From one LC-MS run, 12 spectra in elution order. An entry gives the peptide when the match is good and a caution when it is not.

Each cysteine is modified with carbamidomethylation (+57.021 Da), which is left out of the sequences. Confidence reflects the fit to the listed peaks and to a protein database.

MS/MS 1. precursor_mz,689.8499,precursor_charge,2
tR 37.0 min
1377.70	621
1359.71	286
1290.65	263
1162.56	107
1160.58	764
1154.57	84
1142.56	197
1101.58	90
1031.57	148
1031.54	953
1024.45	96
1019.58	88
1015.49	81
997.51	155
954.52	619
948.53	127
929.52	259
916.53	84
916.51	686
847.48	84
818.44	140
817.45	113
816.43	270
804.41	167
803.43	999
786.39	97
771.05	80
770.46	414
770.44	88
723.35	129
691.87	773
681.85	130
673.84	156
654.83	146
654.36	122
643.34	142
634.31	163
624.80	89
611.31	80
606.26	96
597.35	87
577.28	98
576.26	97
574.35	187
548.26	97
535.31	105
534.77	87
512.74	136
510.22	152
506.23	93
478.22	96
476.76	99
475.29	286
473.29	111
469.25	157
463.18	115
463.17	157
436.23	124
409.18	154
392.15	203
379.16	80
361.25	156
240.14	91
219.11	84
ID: AFEDLNN(deam)VNTLK
How sure: medium
Other possibilities: AFEDLN(deam)NVNTLK (very low)
These differ only in where the modification sits.
Neutral mass: 1377.685 Da
Peak assignments, taking the likeliest candidate:
| m/z | ion |
|---|---|
| 219.11 | b2+ |
| 361.25 | y3+ |
| 392.15 | internal FED |
| 463.18 | b4+ |
| 475.29 | y4+ |
| 574.35 | y5+ |
| 576.26 | b5+ |
| 803.43 | y7+ |
| 916.51 | y8+ |
| 1031.54 | y9+ |
| 1142.56 | y10-H2O+ |
| 1160.58 | y10+ |

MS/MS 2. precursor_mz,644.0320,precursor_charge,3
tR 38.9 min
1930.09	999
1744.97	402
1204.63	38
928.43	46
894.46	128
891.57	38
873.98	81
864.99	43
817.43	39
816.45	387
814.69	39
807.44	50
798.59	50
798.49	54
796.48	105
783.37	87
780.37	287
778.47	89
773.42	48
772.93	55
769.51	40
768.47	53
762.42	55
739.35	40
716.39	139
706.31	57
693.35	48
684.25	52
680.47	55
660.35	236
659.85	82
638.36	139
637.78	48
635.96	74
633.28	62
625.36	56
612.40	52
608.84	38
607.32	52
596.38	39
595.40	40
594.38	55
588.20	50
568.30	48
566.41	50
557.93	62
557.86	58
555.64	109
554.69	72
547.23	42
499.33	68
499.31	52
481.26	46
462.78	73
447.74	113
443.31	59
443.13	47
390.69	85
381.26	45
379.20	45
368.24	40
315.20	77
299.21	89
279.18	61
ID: GKISILPSLQLSQ(deam)DSSKK
How sure: fairly high
Neutral mass: 1929.074 Da | Residues the ladder does not order: G1-K2, P7-S8, L9-L11, Q13-K18
Peak assignments:
| m/z | ion |
|---|---|
| 299.21 | b3+ |
| 368.24 | b4-H2O+ |
| 390.69 | y7++ |
| 499.33 | b5+ |
| 612.40 | b6+ |
| 638.36 | p-NH3+++ |
| 659.85 | y12++ |
| 693.35 | y6+ |
| 716.39 | y13++ |
| 772.93 | y14++ |
| 778.47 | b8-H2O+ |
| 780.37 | y7+ |
| 796.48 | b8+ |
| 807.44 | y15-H2O++ |
| 816.45 | y15++ |
| 891.57 | b9-H2O+ |
| 1204.63 | y11-NH3+ |
| 1744.97 | y16+ |
| 1930.09 | p+ |

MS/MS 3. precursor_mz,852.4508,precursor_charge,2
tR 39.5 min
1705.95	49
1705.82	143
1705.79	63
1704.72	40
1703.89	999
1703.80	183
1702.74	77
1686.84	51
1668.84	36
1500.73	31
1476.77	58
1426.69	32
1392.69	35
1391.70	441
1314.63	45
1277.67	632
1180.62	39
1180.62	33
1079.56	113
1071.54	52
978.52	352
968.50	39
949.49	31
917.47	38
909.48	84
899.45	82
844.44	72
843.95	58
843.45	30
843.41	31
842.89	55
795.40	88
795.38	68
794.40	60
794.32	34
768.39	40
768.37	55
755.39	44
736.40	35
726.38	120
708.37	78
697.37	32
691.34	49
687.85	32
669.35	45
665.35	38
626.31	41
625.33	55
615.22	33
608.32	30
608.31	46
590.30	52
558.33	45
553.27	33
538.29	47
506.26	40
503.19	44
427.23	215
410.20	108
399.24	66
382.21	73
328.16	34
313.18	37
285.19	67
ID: VGGVNPTTPIQ(deam)TIDYK
How sure: fairly high
Neutral mass: 1702.887 Da | Residues the ladder does not order: V1-V4, P9-I10, Q11-T12, I13-K16
Peak assignments:
| m/z | ion |
|---|---|
| 313.18 | b4+ |
| 328.16 | internal GGVN |
| 399.24 | a5+ |
| 410.20 | b5-NH3+ |
| 427.23 | b5+ |
| 538.29 | y4+ |
| 608.31 | b7-NH3+ |
| 625.33 | b7+ |
| 687.85 | y12-NH3++ |
| 708.37 | b8-H2O+ |
| 726.38 | b8+ |
| 768.37 | y6+ |
| 794.40 | y15-NH3++ |
| 843.45 | p-H2O++ |
| 843.95 | p-H2O++ iso1 |
| 978.52 | y8+ |
| 1079.56 | y9+ |
| 1180.62 | y10+ |
| 1277.67 | y11+ |
| 1391.70 | y12+ |
| 1703.89 | p+ |

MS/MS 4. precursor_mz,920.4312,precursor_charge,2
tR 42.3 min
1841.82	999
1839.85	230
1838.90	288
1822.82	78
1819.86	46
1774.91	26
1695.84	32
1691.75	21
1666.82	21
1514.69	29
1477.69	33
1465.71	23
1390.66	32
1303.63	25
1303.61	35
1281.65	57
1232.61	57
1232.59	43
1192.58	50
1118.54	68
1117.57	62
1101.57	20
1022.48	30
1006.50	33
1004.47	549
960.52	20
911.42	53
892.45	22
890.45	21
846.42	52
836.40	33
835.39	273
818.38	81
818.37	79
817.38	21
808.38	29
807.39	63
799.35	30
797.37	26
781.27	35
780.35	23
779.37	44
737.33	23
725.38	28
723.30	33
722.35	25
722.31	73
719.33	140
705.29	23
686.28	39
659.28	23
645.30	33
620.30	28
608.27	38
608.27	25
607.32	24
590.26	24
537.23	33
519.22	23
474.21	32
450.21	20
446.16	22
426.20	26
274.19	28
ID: GSAFSSANIPQ(deam)GDAFDVR
How sure: medium
Other possibilities: GSAFSSAN(deam)IPQGDAFDVR (very low)
These differ only in where the modification sits.
Neutral mass: 1838.848 Da
Peak assignments, taking the likeliest candidate:
| m/z | ion |
|---|---|
| 274.19 | y2+ |
| 450.21 | b5+ |
| 519.22 | b6-H2O+ |
| 537.23 | b6+ |
| 590.26 | b7-H2O+ |
| 607.32 | y5+ |
| 608.27 | b7+ |
| 705.29 | b8-NH3+ |
| 722.31 | b8+ |
| 722.35 | y6+ |
| 779.37 | y7+ |
| 807.39 | a9+ |
| 817.38 | b9-H2O+ |
| 818.37 | b9-NH3+ |
| 835.39 | b9+ |
| 911.42 | p-H2O++ |
| 1118.54 | y10+ |
| 1232.59 | y11+ |
| 1303.63 | y12+ |
| 1390.66 | y13+ |
| 1477.69 | y14+ |
| 1839.85 | p+ |

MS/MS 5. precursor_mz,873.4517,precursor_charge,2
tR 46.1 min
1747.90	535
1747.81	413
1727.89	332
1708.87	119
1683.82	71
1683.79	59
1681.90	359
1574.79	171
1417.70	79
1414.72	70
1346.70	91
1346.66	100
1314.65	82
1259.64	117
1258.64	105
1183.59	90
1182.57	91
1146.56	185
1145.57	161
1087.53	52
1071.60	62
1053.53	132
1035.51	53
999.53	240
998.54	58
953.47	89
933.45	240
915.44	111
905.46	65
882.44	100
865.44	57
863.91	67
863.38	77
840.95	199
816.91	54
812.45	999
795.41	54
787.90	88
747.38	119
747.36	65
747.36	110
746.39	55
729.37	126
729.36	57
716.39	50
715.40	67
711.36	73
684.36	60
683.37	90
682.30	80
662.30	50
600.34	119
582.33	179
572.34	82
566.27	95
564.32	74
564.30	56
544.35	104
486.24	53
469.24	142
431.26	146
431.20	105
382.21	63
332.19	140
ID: LGTGASLM(ox)WPGN(deam)IVQGK
How sure: fairly high
Neutral mass: 1744.889 Da | Residues the ladder does not order: G2-G4, Q15-K17
Peak assignments:
| m/z | ion |
|---|---|
| 332.19 | y3+ |
| 382.21 | b5-H2O+ |
| 431.26 | y4+ |
| 469.24 | b6-H2O+ |
| 544.35 | y5+ |
| 572.34 | a7+ |
| 582.33 | b7-H2O+ |
| 600.34 | b7+ |
| 683.37 | b8-CH4SO+ |
| 716.39 | y7+ |
| 729.36 | b8-H2O+ |
| 747.38 | b8+ |
| 816.91 | y16++ |
| 905.46 | a9+ |
| 915.44 | b9-H2O+ |
| 933.45 | b9+ |
| 999.53 | y9+ |
| 1087.53 | b11+ |
| 1146.56 | y10+ |
| 1259.64 | y11+ |
| 1346.66 | y12+ |
| 1414.72 | b14+ |
| 1417.70 | y13+ |

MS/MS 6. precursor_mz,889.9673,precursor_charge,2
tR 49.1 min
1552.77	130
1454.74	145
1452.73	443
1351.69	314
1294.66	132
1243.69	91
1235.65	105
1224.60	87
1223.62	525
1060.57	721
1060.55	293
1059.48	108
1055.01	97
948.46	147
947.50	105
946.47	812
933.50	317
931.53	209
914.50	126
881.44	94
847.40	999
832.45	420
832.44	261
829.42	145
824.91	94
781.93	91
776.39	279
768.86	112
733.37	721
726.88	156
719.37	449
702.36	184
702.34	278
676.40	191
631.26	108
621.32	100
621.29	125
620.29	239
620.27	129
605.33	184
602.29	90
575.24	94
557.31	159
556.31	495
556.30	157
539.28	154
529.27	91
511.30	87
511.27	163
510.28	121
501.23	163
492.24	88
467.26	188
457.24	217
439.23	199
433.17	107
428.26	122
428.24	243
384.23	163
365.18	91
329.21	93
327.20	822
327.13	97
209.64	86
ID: NLVTGAYLVN(deam)ITDEAGK
How sure: high
Neutral mass: 1777.920 Da | Residues the ladder does not order: N1-L2, T12-K17
Peak assignments:
| m/z | ion |
|---|---|
| 327.20 | b3+ |
| 428.24 | b4+ |
| 467.26 | b5-H2O+ |
| 501.23 | y5-H2O+ |
| 539.28 | b6-NH3+ |
| 556.31 | b6+ |
| 602.29 | y6-H2O+ |
| 620.29 | y6+ |
| 702.34 | b7-NH3+ |
| 719.37 | b7+ |
| 726.88 | y14++ |
| 733.37 | y7+ |
| 776.39 | y15++ |
| 832.45 | b8+ |
| 881.44 | p-NH3++ |
| 914.50 | b9-NH3+ |
| 931.53 | b9+ |
| 1060.55 | y10+ |
| 1223.62 | y11+ |
| 1294.66 | y12+ |
| 1351.69 | y13+ |
| 1452.73 | y14+ |

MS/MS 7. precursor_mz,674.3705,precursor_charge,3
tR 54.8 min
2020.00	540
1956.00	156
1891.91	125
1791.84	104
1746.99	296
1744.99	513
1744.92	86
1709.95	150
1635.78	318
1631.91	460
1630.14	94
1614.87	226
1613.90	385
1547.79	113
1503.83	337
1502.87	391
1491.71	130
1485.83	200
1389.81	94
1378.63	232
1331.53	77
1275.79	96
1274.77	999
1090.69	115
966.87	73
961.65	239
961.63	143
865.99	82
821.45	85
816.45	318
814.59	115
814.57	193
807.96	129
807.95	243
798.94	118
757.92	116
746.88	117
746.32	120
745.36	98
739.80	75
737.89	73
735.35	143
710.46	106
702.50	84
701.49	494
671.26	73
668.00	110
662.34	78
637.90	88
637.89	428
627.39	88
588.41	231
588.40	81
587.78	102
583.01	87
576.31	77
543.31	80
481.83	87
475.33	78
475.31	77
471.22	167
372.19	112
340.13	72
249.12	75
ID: EFLQNN(deam)PSEFILLSIKK
How sure: medium
Other possibilities: EFLQN(deam)NPSEFILLSIKK (very low)
These differ only in where the modification sits.
Neutral mass: 2020.090 Da
Peak assignments, taking the likeliest candidate:
| m/z | ion |
|---|---|
| 249.12 | a2+ |
| 372.19 | b3-H2O+ |
| 471.22 | internal LQNN(deam) |
| 588.41 | y5+ |
| 637.89 | y11++ |
| 701.49 | y6+ |
| 807.95 | y14-NH3++ |
| 814.57 | y7+ |
| 816.45 | y14++ |
| 961.65 | y8+ |
| 1090.69 | y9+ |
| 1274.77 | y11+ |
| 1389.81 | y12+ |
| 1485.83 | y13-H2O+ |
| 1503.83 | y13+ |
| 1613.90 | y14-H2O+ |
| 1614.87 | y14-NH3+ |
| 1631.91 | y14+ |
| 1744.99 | y15+ |

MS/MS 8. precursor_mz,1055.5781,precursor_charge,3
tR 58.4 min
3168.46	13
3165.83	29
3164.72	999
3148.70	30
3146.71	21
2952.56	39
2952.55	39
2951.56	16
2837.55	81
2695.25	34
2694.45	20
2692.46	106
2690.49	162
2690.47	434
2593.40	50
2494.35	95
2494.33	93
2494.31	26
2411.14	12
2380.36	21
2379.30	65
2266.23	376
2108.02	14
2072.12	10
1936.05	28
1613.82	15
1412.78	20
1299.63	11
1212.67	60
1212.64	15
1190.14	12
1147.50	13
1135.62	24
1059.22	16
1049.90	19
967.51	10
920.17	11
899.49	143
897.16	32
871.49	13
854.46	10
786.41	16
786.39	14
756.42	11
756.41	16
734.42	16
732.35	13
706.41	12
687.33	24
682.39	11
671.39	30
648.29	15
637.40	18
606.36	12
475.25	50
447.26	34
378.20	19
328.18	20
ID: VLDFPVDLPTGPITSTVTVPSTAVEN(deam)KPLR
How sure: medium
Neutral mass: 3163.712 Da
Peak assignments:
| m/z | ion |
|---|---|
| 328.18 | b3+ |
| 447.26 | a4+ |
| 475.25 | b4+ |
| 671.39 | b6+ |
| 756.42 | y14++ |
| 786.41 | b7+ |
| 871.49 | a8+ |
| 899.49 | b8+ |
| 1049.90 | p-NH3+++ |
| 1190.14 | y23++ |
| 1212.67 | y11+ |
| 1412.78 | y13+ |
| 2266.23 | y22+ |
| 2379.30 | y23+ |
| 2494.35 | y24+ |
| 2593.40 | y25+ |
| 2690.47 | y26+ |
| 2837.55 | y27+ |
| 2952.56 | y28+ |
| 3164.72 | p+ |

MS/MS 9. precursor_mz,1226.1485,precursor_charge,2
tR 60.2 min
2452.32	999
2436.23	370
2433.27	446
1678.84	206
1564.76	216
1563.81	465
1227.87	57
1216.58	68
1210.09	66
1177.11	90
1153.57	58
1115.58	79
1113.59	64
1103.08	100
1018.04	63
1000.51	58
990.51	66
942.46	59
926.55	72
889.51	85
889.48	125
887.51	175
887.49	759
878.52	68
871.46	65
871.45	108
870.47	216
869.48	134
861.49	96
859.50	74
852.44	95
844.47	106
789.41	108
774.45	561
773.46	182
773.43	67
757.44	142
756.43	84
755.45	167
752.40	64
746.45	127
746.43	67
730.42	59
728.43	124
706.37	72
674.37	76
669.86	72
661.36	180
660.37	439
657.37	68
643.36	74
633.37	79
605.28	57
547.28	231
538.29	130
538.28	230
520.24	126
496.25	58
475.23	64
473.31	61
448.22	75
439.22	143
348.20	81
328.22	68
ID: VFTAQLLNPELPQ(deam)FTNVVYEK
How sure: medium
Other possibilities: VFTAQLLNPELPQFTNVVYEK via the M+1 peak (very low)
Either deamidation, or the instrument picked a heavier isotope.
Neutral mass: 2450.282 Da
Peak assignments, taking the likeliest candidate:
| m/z | ion |
|---|---|
| 348.20 | b3+ |
| 439.22 | y3+ |
| 448.22 | internal FTAQ |
| 538.28 | y4+ |
| 547.28 | b5+ |
| 660.37 | b6+ |
| 669.86 | y11++ |
| 755.45 | b7-H2O+ |
| 756.43 | b7-NH3+ |
| 773.46 | b7+ |
| 852.44 | y7+ |
| 859.50 | a8+ |
| 869.48 | b8-H2O+ |
| 870.47 | b8-NH3+ |
| 887.49 | b8+ |
| 1103.08 | y19++ |
| 1113.59 | b10+ |
| 1564.76 | y13+ |
| 1678.84 | y14+ |

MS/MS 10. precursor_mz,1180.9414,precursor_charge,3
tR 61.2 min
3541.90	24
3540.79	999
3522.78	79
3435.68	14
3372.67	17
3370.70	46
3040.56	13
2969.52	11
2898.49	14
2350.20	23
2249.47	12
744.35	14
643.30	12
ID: GLGN(deam)GTAATPFIVTNEITDSYTVLPGDDYIRLR
How sure: low
Neutral mass: 3539.802 Da
Peak assignments:
| m/z | ion |
|---|---|
| 643.30 | b8+ |
| 744.35 | b9+ |
| 2898.49 | y25+ |
| 2969.52 | y26+ |
| 3040.56 | y27+ |
| 3370.70 | y31+ |
| 3540.79 | p+ |

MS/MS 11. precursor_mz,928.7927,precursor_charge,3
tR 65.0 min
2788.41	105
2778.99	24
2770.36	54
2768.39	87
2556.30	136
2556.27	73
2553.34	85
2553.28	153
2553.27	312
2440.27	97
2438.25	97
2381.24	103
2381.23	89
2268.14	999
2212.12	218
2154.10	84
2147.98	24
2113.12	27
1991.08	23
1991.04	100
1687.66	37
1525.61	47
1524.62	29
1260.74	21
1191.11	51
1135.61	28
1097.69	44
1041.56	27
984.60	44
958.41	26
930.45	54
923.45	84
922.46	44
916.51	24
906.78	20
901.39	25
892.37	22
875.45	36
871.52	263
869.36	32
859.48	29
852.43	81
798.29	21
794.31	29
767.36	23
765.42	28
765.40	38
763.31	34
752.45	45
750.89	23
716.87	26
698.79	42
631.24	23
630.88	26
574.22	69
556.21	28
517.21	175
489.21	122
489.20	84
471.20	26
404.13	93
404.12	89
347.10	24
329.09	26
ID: CAN(deam)GIGGYCDNVLEYLLPDKLLGTK
How sure: fairly high
Neutral mass: 2783.356 Da | Residues the ladder does not order: C9-E14, P18-K25
Peak assignments:
| m/z | ion |
|---|---|
| 329.09 | b3-H2O+ |
| 347.10 | b3+ |
| 404.13 | b4+ |
| 489.21 | a5+ |
| 517.21 | b5+ |
| 556.21 | b6-H2O+ |
| 574.22 | b6+ |
| 630.88 | y11++ |
| 631.24 | b7+ |
| 794.31 | b8+ |
| 871.52 | y8+ |
| 875.45 | y24+++ |
| 984.60 | y9+ |
| 1097.69 | y10+ |
| 1191.11 | y21++ |
| 1260.74 | y11+ |
| 1524.62 | b14+ |
| 1687.66 | b15+ |
| 1991.04 | y17+ |
| 2154.10 | y18+ |
| 2268.14 | y20+ |
| 2381.24 | y21+ |
| 2438.25 | y22+ |
| 2553.28 | y23+ |

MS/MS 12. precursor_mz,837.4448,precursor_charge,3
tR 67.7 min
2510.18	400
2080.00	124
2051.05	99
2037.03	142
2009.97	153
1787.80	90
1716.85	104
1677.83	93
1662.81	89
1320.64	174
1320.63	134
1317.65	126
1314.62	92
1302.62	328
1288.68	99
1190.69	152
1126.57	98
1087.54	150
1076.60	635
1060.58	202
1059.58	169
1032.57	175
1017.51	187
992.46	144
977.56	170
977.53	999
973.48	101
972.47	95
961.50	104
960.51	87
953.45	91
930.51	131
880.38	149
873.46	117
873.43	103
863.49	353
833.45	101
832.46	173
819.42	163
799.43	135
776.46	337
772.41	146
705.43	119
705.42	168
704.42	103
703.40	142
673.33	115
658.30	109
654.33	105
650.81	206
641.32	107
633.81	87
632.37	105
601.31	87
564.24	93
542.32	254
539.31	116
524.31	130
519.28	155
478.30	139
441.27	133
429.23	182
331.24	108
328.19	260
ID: VDILTTETMTNTLVNSAQVFAIK via the M+1 peak
How sure: fairly high
Neutral mass: 2509.313 Da (M+1 peak) | Residues the ladder does not order: V1-I3, T6-E7, M9-T12, Q18-V19, A21-K23
Peak assignments:
| m/z | ion |
|---|---|
| 328.19 | b3+ |
| 331.24 | y3+ |
| 441.27 | b4+ |
| 478.30 | y4+ |
| 524.31 | b5-H2O+ |
| 542.32 | b5+ |
| 705.43 | y6+ |
| 772.41 | b7+ |
| 776.46 | y7+ |
| 863.49 | y8+ |
| 873.46 | b8+ |
| 960.51 | y9-NH3+ |
| 977.53 | y9+ |
| 1059.58 | y10-NH3+ |
| 1060.58 | y10-NH3+ iso1 |
| 1076.60 | y10+ |
| 1087.54 | b10-H2O+ |
| 1302.62 | b12-H2O+ |
| 1320.64 | b12+ |
| 1716.85 | b16-NH3+ |
| 2051.05 | y19-H2O+ |

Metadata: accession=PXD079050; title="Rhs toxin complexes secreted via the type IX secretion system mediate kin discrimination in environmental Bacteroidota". Organism: Chryseobacterium nematophagum. The sample: material: culture supernatant (secreted proteins); genotype: wild type; time: overnight culture; extract: TCA precipitation. enzyme=trypsin. The measurements were made on timsTOF HT.